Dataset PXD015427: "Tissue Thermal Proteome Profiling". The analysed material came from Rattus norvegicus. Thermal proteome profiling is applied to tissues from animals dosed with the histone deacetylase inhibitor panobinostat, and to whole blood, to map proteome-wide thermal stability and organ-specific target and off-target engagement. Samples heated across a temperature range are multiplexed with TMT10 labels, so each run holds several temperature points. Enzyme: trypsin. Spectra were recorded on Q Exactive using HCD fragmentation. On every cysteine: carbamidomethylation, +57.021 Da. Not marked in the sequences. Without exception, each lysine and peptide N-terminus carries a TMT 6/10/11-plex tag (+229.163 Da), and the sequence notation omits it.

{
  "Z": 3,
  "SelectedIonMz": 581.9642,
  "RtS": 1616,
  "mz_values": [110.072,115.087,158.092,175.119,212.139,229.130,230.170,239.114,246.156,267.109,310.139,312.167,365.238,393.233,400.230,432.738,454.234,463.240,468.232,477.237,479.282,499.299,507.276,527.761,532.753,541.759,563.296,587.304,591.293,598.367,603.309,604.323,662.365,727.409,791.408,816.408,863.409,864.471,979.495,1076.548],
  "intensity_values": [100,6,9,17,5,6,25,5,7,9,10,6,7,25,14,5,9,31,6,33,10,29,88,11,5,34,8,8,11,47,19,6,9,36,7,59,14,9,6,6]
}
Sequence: YNPPDHEVVAM[Oxidation]AR (prob. 99%)
Mods: oxidation on M11 | Theoretical neutral mass: 1742.8613 Da | Precursor error: +5.4 ppm | Intensity explained: 86% | Order not shown by the fragments: P4-D5, V9-M11
Marked peaks: 110.07 (Imm-H), 158.09 (y1-NH3), 175.12 (y1), 229.13 (y2-NH3), 230.17 (intact tag), 239.11 (int HE-CO), 246.16 (y2), 267.11 (int HE), 310.14 (int PPD), 365.24 (a1), 393.23 (b1), 400.23 (y4-CH4SO), 468.23 (b6-H2O 2+), 477.24 (b6 2+), 479.28 (a2), 499.30 (y5-CH4SO), 507.28 (b2), 532.75 (b7-H2O 2+), 541.76 (b7 2+), 563.30 (y5), 587.30 (b3-NH3), 591.29 (b8 2+), 598.37 (y6-CH4SO), 604.32 (b3), 662.37 (y6), 727.41 (y7-CH4SO), 791.41 (y7), 816.41 (b5), 864.47 (y8-CH4SO), 979.50 (y9-CH4SO), 1076.55 (y10-CH4SO)